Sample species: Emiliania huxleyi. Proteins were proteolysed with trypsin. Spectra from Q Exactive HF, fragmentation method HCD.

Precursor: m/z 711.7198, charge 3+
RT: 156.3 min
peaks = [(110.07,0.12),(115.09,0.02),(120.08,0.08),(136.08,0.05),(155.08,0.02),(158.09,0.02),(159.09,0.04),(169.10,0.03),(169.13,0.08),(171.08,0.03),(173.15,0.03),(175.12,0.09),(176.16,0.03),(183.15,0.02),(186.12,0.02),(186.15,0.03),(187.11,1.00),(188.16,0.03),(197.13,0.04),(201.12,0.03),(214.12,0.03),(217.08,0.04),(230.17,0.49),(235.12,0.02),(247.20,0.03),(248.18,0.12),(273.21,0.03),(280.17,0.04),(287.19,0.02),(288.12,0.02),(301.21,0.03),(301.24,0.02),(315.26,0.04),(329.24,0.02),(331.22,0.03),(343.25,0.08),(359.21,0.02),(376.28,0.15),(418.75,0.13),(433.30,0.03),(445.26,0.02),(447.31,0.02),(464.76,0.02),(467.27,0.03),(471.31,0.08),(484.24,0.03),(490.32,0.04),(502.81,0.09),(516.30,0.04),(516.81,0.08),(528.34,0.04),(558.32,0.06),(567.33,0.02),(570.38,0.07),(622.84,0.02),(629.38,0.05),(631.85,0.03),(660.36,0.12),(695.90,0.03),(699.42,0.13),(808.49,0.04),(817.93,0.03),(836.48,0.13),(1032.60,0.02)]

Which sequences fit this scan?
[+229.1629]-LQVEHPVTEGVTDVNVPA
P(correct): 99%

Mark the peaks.
immonium H at 110.07 | y2-H2O at 169.10 | PV-CO internal at 169.13 | VN-CO internal at 186.12 | y2 at 187.11 | PV internal at 197.13 | VT internal at 201.12 | VN internal at 214.12 | TD internal at 217.08 | tag ion at 230.17 | HP internal at 235.12 | TEG internal at 288.12 | a1 at 315.26 | b1 at 343.25 | b5++ at 418.75 | b6++ at 467.27 | b2 at 471.31 | PVTEG internal at 484.24 | b7++ at 516.81 | b8-H2O++ at 558.32 | b8++ at 567.33 | b3 at 570.38 | b9-H2O++ at 622.84 | b9++ at 631.85 | b10++ at 660.36 | b4 at 699.42 | a5 at 808.49 | b13++ at 817.93 | b5 at 836.48 | b7 at 1032.60

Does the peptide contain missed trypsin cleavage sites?
Missed sites: 0.

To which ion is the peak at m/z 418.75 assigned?
At m/z 418.75 the ion is b5++, which denotes the first 5 residues (LQVEH), charge 2+.

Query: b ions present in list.
b1, b2, b3, b4, b5, b6, b7, b8, b9, b10 and b13.